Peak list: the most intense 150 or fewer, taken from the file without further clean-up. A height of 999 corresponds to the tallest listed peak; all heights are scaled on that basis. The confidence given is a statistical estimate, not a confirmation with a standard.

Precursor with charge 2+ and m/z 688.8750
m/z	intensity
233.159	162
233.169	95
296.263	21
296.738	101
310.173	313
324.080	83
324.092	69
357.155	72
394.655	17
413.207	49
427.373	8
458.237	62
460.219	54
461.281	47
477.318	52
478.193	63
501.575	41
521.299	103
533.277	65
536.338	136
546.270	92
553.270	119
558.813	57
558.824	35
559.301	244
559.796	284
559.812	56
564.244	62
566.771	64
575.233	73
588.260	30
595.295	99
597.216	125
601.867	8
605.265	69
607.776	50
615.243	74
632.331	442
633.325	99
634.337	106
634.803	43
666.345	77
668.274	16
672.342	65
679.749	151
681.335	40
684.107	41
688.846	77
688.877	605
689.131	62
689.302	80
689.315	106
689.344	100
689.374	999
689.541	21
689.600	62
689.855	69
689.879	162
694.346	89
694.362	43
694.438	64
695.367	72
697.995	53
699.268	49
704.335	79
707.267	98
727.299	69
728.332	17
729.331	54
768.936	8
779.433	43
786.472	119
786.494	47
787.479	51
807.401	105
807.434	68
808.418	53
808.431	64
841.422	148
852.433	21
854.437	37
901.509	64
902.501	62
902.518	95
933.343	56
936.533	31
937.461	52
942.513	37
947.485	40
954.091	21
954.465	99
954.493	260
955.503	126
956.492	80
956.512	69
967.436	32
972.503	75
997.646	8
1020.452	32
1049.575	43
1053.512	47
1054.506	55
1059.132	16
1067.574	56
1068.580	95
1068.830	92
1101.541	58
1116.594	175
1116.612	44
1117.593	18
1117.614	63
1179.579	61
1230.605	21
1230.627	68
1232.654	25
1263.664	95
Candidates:
  LFSQDHLLIYK [secure, 99%]
Molecular formula: C66H101N15O17
Error: -10.6 ppm
Intensity explained: 28%
Cleavages seen: 9 of 10
Residues whose order the peaks leave open: S3-Q4
Fragment assignments:
233.17	a2
310.17	y2
458.24	b4-H2O
477.32	internal-HLLI
478.19	internal-FSQD
536.34	y4
558.81	y9++
632.33	y10++
688.88	p++
728.33	b6
786.49	y6
841.42	b7
901.51	y7
937.46	b8-NH3
954.49	b8
955.50	b8 isotope
956.51	b8 2nd isotope
1049.58	b9-H2O
1067.57	b9
1116.61	y9
1230.63	b10
1263.66	y10

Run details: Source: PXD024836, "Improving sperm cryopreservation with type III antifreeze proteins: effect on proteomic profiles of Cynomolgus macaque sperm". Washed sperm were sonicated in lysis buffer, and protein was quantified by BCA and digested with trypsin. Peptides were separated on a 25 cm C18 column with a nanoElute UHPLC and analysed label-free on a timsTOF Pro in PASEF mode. Experimental condition: organism: Macaca fascicularis; material: sperm. Peptides were produced with trypsin as the protease. These spectra were measured on timsTOF Pro.